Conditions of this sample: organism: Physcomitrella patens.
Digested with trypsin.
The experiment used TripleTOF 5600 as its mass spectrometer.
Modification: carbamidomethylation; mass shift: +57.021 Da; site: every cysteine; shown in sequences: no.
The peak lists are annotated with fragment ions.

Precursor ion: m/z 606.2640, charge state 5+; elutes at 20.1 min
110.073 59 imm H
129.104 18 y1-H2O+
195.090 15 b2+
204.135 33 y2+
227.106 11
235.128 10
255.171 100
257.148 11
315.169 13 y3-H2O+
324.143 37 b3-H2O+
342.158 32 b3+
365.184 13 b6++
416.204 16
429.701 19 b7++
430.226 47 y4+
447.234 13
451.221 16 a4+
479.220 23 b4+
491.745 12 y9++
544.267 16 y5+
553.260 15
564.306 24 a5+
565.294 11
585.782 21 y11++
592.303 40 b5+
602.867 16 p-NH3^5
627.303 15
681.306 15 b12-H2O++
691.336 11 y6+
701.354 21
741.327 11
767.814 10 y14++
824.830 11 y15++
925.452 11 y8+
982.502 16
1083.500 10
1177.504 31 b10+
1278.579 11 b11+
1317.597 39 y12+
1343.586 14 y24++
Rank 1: HGFHLHEFGDTTNGCM(+15.99)STGPHFNPEGK, almost certain
Precursor mass error: +0.4 ppm